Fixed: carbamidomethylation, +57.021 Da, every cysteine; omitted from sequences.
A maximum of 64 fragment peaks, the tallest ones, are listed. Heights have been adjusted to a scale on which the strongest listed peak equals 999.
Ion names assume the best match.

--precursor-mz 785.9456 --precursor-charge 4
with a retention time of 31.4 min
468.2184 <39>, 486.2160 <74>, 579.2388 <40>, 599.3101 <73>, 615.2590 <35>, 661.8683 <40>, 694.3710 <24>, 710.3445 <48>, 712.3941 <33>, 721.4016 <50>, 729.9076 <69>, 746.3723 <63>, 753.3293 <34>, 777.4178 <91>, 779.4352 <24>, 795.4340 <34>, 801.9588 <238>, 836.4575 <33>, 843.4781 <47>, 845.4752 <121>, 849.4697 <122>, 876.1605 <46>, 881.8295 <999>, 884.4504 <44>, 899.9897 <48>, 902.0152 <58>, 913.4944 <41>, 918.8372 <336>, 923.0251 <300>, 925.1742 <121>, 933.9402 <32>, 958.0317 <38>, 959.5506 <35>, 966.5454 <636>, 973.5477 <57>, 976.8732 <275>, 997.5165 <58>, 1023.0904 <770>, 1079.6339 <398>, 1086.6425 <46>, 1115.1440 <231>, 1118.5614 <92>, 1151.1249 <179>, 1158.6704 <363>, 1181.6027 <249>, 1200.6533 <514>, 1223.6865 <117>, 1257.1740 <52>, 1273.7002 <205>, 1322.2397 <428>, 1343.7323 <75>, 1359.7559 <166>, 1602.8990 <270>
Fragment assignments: 845.4752 is y9 | 973.5477 is y10 +Q | 1086.6425 is y11 +I | 1602.8990 is y16 | 801.9588 is y16++ | 923.0251 is y19++ +GGK | 966.5454 is y20++ +S | 1023.0904 is y21++ +L | 1079.6339 is y22++ +I | 1115.1440 is y23++ +A | 1158.6704 is y24++ +S | 1273.7002 is y26++ +TE | 849.4697 is y26+++ | 1322.2397 is y27++ +P | 881.8295 is y27+++ | 976.8732 is y30+++ +GVE | 958.0317 is y20-NH3++
Best candidate: VIGVEPTESAILSGGKPGPHKIQGIGAGFVPK (confidence 0.90)
PTMs: none; Chemical formula: C143H234N38O41; Calculated mass: 3139.7394 Da; Intensity explained: 64%; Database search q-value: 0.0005; Protein match: Cysteine synthase, chloroplastic/chromoplastic (OASB, P47999); Residues: 272-303; Taxon: Arabidopsis thaliana; Neutral mass: 3139.753 Da

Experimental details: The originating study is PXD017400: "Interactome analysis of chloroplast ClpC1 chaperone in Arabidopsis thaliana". The analysed material came from Arabidopsis thaliana. Recorded for this sample: material: rosette leaf, StrepTactin affinity eluate. The peptides come from proteins digested with trypsin. MS instrument: Q Exactive.